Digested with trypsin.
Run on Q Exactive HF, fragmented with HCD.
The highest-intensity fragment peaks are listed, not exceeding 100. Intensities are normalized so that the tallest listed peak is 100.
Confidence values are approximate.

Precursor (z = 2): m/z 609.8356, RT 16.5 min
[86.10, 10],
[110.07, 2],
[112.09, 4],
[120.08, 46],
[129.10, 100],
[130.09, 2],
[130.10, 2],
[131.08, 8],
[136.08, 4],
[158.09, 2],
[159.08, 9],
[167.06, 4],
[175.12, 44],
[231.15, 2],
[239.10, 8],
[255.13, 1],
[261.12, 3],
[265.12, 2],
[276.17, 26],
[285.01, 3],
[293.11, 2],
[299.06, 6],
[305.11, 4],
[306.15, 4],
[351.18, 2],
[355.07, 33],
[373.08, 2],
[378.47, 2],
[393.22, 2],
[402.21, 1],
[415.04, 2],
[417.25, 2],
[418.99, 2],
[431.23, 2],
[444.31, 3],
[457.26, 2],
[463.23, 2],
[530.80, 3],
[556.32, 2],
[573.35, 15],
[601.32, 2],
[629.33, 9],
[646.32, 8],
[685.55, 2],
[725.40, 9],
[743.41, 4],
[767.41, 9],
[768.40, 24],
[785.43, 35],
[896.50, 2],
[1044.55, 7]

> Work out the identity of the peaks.
120.08 F immonium | 175.12 y1 | 785.43 y6 | 276.17 int. FK | 768.40 y6-NH3 | 573.35 y4 | 86.10 L/I immonium | 767.41 y6-H2O | 159.08 b2 | 131.08 a2 | 646.32 b6 | 1044.55 b9 | 306.15 b3 | 112.09 R-NH3 immonium | 530.80 y8(2+) | 444.31 y3 | 556.32 y4-NH3 | 457.26 y7(2+) | 393.22 y6(2+) | 158.09 y1-NH3 | 601.32 precursor-NH3(2+) | 896.50 y7-NH3

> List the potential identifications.
SAFKPDELRR 99%

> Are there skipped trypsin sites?
1, after R9.

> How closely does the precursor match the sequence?
The error is +4.1 ppm, given a calculated m/z of 609.8331.

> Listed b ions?
b2, b3, b6 and b9.